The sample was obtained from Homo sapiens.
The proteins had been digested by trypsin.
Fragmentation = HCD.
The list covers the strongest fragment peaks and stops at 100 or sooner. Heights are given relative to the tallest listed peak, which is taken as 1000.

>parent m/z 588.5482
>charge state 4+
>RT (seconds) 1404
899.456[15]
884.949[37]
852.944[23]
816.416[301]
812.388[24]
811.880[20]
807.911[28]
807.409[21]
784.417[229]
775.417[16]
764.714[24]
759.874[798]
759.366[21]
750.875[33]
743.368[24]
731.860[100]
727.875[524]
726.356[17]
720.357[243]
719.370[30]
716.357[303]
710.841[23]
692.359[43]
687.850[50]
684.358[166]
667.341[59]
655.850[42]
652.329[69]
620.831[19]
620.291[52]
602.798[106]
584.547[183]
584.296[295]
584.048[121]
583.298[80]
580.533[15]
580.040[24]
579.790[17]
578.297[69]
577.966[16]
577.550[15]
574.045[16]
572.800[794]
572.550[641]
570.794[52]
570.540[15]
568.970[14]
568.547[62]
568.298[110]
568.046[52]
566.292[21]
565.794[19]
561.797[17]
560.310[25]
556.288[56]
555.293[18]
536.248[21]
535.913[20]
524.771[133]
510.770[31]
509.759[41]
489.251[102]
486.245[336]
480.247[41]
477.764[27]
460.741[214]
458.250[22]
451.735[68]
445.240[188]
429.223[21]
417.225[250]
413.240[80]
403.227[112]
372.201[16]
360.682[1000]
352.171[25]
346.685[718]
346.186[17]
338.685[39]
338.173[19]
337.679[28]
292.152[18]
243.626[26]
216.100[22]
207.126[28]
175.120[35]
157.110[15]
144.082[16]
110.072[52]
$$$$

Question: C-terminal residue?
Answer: Residue: arginine (R).

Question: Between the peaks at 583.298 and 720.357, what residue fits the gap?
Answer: A gap of 137.059 fits histidine (H), residue mass 137.059.

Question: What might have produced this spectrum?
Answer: RSQGGPHLSGAVGEEIRPSM(+15.99)NR (0.99)

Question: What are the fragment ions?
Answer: 110.072 -> immonium H, 157.110 -> y1-H2O, 175.120 -> y1, 216.100 -> internal SQ, 243.626 -> b5++, 292.152 -> b6++, 352.171 -> b7-NH3++, 360.682 -> b7++, 372.201 -> b3, 413.240 -> y7-CH4SO++, 417.225 -> b8++, 429.223 -> b4, 445.240 -> y7++, 451.735 -> b9-H2O++, 458.250 -> a5, 460.741 -> b9++, 477.764 -> y8-CH4SO++, 480.247 -> b10-H2O++, 486.245 -> b5, 489.251 -> b10++, 509.759 -> y8++, 524.771 -> b11++, 556.288 -> y5-CH4SO, 565.794 -> b12-NH3++, 566.292 -> b12-NH3++ isotope, 570.794 -> y10-CH4SO++, 572.550 -> precursor-CH4SO++++, 572.800 -> precursor-CH4SO++++ isotope, 577.966 -> b17+++, 583.298 -> b6, 584.048 -> precursor-H2O++++, 584.296 -> precursor-NH3++++, 584.547 -> precursor-NH3++++ isotope, 602.798 -> y10++, 620.291 -> y5, 652.329 -> y11++, 655.850 -> y12-CH4SO++, 667.341 -> b14++, 684.358 -> y13-CH4SO++, 687.850 -> y12++, 692.359 -> a7, 716.357 -> y13++, 720.357 -> b7, 726.356 -> b21+++, 727.875 -> y14-CH4SO++, 731.860 -> b15++, 750.875 -> y14-H2O++, 759.366 -> y6-NH3, 759.874 -> y14++, 784.417 -> y15-CH4SO++, 807.409 -> y15-H2O++, 807.911 -> y15-NH3++, 816.416 -> y15++, 852.944 -> y16-CH4SO++, 884.949 -> y16++

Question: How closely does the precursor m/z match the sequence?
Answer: Referenced to the computed m/z of 588.5463, the error is +3.3 ppm.

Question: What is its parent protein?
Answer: GRB2-related adapter protein 2 (GRAP2, O75791), residues 163 to 184.